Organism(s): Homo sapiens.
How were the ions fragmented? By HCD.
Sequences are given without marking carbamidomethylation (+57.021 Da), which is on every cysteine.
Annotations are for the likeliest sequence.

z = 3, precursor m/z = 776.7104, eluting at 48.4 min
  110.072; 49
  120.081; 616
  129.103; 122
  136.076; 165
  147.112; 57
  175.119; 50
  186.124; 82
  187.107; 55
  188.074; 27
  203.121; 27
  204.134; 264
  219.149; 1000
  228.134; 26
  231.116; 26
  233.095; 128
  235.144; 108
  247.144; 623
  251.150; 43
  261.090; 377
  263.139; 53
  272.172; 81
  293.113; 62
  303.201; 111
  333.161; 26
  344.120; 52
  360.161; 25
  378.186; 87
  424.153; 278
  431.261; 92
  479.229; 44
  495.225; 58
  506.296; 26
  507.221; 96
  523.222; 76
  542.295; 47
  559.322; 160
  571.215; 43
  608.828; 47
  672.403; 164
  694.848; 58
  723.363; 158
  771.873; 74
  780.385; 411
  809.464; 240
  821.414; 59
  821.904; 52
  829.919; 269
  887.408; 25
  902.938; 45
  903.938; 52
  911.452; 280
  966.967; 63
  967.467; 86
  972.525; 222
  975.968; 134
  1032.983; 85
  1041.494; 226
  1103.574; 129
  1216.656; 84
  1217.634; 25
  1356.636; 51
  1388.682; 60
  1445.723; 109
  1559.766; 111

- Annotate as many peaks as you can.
  219.15 = a(2), 247.14 = b(2), 120.08 = immonium F, 780.39 = y(14)²⁺, 261.09 = internal-ME, 911.45 = y(16)²⁺, 424.15 = internal-MEY, 829.92 = y(15)²⁺, 204.13 = y(2), 809.46 = y(7), 1041.49 = y(18)²⁺, 972.53 = y(8), 136.08 = immonium Y, 672.40 = y(6), 559.32 = y(5), 723.36 = y(13)²⁺, 975.97 = y(17)²⁺, 1103.57 = y(9), 233.10 = internal-ME-CO, 129.10 = y(1)-H2O, 1559.77 = y(14), 303.20 = y(3), 1445.72 = y(13), 235.14 = internal-YV-CO, 507.22 = b(4), 431.26 = y(4), 378.19 = b(3), 967.47 = y(17)-NH3²⁺, 1032.98 = y(18)-NH3²⁺, 1216.66 = y(10), 186.12 = y(2)-H2O, 523.22 = internal-VMEY, 771.87 = y(14)-NH3²⁺, 966.97 = y(17)-H2O²⁺, 293.11 = internal-EY, 1388.68 = y(12), 821.41 = y(15)-NH3²⁺, 694.85 = y(12)²⁺, 147.11 = y(1), 187.11 = y(2)-NH3, 263.14 = internal-YV, 344.12 = internal-NGGD, 110.07 = immonium H, 608.83 = y(10)²⁺, 542.30 = y(5)-NH3, 902.94 = y(16)-NH3²⁺, 479.23 = a(4), 251.15 = internal-HI, 203.12 = internal-VM-CO, 228.13 = internal-QV, 231.12 = internal-VM, 360.16 = internal-VME

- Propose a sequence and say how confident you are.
  FVMEYVNGGDLMYHIQQVGK
Conf.: 0.99
Other possibilities: nothing close

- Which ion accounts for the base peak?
  m/z 219.149 is assigned as a(2), that is, the first 2 residues (FV), charge 1+, minus CO.